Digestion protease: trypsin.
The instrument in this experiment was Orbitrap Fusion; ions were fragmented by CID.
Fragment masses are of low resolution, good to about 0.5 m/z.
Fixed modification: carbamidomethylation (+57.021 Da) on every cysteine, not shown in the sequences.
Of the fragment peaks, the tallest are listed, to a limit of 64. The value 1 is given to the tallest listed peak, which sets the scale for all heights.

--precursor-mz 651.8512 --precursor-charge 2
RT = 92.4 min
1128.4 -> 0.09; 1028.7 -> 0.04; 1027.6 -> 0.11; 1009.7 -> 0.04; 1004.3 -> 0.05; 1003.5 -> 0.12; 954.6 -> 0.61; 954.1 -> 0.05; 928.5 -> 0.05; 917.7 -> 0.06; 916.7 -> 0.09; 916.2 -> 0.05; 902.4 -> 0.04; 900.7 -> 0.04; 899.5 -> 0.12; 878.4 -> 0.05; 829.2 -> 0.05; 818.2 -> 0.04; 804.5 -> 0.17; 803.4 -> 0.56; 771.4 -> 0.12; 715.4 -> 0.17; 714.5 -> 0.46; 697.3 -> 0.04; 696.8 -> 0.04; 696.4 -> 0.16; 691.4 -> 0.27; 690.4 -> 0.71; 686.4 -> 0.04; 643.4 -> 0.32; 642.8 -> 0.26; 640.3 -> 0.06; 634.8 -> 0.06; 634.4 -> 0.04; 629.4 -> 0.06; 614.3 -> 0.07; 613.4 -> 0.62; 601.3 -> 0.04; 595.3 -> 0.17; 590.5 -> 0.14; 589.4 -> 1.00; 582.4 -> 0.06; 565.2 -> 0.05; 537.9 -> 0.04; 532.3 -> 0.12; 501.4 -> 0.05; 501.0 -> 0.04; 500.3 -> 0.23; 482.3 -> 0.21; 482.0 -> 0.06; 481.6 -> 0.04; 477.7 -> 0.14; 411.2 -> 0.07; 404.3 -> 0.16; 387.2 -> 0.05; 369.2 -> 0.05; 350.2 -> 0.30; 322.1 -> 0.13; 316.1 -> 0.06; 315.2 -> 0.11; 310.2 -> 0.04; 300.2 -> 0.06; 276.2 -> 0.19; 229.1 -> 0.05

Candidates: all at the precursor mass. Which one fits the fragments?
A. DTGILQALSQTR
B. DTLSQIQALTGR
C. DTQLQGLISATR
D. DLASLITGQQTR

D. How many b and y ions match? 9 for A, 1 for B, 4 for C and 19 for D.

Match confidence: high
Peak labels: 229.1 (b2+); 276.2 (y2+); 300.2 (b3+); 369.2 (b4-H2O+); 404.3 (y3+); 482.3 (b5-H2O+); 500.3 (b5+); 532.3 (y4+); 537.9 (y10++); 589.4 (y5+); 590.5 (y5+ isotope); 595.3 (b6-H2O+); 613.4 (b6+); 614.3 (b6+ isotope); 642.8 (p-H2O++); 690.4 (y6+); 691.4 (y6+ isotope); 696.4 (b7-H2O+); 714.5 (b7+); 715.4 (b7+ isotope); 771.4 (b8+); 803.4 (y7+); 804.5 (y7+ isotope); 899.5 (b9+); 916.7 (y8+); 917.7 (y8+ isotope); 1003.5 (y9+); 1004.3 (y9+ isotope); 1009.7 (b10-H2O+); 1027.6 (b10+); 1028.7 (b10+ isotope)